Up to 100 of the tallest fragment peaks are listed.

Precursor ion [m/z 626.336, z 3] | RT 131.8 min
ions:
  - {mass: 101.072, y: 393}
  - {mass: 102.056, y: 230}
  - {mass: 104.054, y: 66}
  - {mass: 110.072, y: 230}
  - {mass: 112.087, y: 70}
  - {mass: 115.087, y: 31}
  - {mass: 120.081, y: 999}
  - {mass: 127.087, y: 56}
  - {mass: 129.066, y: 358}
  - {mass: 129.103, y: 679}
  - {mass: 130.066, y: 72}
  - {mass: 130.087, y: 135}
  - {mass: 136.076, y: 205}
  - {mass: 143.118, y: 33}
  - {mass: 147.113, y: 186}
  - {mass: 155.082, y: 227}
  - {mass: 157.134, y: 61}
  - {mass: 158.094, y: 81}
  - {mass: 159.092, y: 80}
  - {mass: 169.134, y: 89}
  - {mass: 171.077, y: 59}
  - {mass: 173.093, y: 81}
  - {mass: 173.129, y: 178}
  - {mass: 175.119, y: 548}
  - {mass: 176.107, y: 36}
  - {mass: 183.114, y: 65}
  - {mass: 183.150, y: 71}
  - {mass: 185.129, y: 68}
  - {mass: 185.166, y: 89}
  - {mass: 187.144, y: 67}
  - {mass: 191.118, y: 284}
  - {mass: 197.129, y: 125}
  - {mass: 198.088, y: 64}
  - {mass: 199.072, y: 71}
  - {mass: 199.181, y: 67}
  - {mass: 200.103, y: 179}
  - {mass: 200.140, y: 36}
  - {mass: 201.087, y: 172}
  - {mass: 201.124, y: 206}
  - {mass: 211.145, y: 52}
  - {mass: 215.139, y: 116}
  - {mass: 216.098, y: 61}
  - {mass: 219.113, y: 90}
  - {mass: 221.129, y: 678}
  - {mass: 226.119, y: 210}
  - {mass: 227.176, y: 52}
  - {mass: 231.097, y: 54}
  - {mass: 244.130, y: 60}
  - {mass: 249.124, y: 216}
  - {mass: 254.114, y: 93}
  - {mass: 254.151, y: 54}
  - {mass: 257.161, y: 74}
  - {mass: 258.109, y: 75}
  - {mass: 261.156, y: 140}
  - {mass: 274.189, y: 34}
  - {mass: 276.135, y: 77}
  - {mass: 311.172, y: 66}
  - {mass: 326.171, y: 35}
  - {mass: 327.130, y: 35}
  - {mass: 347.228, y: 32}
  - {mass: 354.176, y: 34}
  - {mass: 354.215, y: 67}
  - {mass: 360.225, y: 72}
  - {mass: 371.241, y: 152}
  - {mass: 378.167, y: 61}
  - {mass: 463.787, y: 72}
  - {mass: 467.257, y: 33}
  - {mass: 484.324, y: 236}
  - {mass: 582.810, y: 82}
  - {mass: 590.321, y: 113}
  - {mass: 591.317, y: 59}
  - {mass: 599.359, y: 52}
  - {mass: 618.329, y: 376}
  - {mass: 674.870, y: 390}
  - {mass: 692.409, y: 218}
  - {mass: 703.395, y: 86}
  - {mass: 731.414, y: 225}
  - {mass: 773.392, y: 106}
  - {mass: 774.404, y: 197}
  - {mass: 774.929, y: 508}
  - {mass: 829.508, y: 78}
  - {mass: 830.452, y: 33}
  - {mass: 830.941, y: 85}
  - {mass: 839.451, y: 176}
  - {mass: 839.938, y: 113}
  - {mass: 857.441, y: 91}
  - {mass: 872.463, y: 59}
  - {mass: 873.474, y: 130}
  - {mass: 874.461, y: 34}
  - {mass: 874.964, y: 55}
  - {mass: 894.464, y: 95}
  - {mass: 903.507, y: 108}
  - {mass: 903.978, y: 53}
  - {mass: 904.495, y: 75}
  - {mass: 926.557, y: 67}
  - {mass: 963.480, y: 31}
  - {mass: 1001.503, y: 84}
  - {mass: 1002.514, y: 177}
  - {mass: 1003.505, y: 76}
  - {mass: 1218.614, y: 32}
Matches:
#1 AGAESILANRSDGTFLVR (99%)
Modified residues: none
Cleavages seen: 11 of 17
Source protein: Proto-oncogene vav (VAV1, P15498)
Protein positions: 679-696
Observed mass: 1875.986 Da
Residues whose order the peaks leave open: A1-G2, N9-R10, S11-D12, G13-L16
Identified fragments: {"101.072": "a2", "102.056": "immonium E", "112.087": "immonium R-NH3", "120.081": "immonium F", "129.066": "b2", "158.094": "y1-NH3", "175.119": "y1", "200.103": "b3", "257.161": "y2-NH3", "258.109": "int(GAE)", "274.189": "y2", "582.810": "y10²⁺", "618.329": "y11²⁺", "674.870": "y12²⁺", "692.409": "y6", "731.414": "y13²⁺", "774.929": "y14²⁺", "830.452": "y15-H2O²⁺", "830.941": "y15-NH3²⁺", "839.451": "y15²⁺", "874.964": "y16²⁺", "894.464": "y8", "1218.614": "y11-NH3"}

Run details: Organism: Homo sapiens. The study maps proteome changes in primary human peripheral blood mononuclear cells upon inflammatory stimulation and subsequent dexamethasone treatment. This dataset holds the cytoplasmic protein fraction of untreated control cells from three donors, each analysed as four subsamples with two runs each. The sample: material: peripheral blood mononuclear cells; treatment: untreated control; extract: cytoplasmic proteins; method: LC-MS/MS, Q Exactive. The protease used was trypsin. How were the ions fragmented? By HCD.